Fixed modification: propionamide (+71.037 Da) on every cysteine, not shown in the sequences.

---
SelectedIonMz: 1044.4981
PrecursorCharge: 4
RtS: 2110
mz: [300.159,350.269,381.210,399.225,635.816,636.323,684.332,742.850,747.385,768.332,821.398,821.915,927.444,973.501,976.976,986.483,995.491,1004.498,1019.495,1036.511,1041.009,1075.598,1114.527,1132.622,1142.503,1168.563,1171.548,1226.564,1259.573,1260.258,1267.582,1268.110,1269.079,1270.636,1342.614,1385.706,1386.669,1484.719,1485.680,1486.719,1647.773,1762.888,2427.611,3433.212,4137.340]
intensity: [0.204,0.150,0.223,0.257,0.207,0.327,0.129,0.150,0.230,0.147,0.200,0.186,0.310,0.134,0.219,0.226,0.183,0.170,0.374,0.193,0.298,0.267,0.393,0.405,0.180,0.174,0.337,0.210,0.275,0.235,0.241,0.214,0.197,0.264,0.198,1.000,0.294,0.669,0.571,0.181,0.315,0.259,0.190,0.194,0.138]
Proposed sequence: TPTVTCVVVDVGHDFPDVQFNWYVDGVETHTATTEPK
P(correct): 0.90
Chemical formula: C187H276N46O61S; Mass error: +0.1 ppm; Share of listed intensity explained: 43%; Order taken from the database: T1-T3, T5-F15, P16-D17, F20-N21, V24-D25, G26-V27, E28-H30, T31-K37
Annotation:
mz,ion
300.159,b(3)
381.210,b(4)-H2O
399.225,b(4)
635.816,y(12)^2
684.332,y(13)-H2O^2
747.385,y(7)
821.398,b(15)^2
927.444,b(17)^2
976.976,b(18)^2
1041.009,b(19)^2
1114.527,y(10)
1171.548,b(21)^2
1259.573,y(33)^3
1267.582,y(22)^2
1270.636,y(12)
1386.669,b(24)-H2O^2
1484.719,y(14)
1647.773,y(15)

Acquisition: Peptides were generated by digestion with trypsin. For these measurements the instrument was Orbitrap Exploris 240 and fragmentation was done by HCD.